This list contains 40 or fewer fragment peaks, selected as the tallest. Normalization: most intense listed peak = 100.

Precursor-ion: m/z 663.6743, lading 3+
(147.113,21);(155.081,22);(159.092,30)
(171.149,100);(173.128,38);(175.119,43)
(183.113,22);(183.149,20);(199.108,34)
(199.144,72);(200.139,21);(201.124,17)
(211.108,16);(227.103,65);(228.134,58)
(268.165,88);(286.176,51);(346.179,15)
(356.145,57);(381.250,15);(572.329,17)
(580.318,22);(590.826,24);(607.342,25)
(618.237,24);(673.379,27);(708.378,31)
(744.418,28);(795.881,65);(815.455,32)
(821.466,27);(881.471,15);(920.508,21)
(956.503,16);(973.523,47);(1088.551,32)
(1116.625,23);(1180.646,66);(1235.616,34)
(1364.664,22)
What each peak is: y1 = 175.12; y4 = 572.33; y5 = 673.38; y6 = 744.42; y7 = 815.46; y9 = 973.52; y10 = 1088.55; y11 = 1235.62; y12 = 1364.66; y14++ = 795.88; b2 = 199.14; b3 = 286.18; y9-NH3 = 956.50; b3-H2O = 268.17; b4-H2O = 381.25; b6-H2O = 607.34; a2 = 171.15; internal-SI-CO = 173.13; internal-SI-H2O = 183.11; internal-PE-CO = 199.11; internal-SI = 201.12; internal-PE = 227.10; internal-PEE = 356.15; internal-PEEFD = 618.24
Suggested sequence: VVSIPEEFDGTAATFHIR (confident, 99%)
PTMs: none; Elemental formula: C90H137N23O28; Monoisotopic mass: 1988.0003 Da; Mass error: +0.4 ppm; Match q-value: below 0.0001; Protein match: TIGR02265 family protein (MXAN_4577, Q1D3M8); Protein positions: 164-181; Taxon: Myxococcus xanthus

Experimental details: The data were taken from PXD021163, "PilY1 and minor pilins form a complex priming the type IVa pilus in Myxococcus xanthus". The sample comes from Myxococcus xanthus DK 1622. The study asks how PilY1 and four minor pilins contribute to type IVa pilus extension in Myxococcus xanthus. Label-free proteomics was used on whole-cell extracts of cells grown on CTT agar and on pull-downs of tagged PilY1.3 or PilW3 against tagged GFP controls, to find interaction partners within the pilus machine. The digesting enzyme was trypsin. The measurements were made on Q Exactive.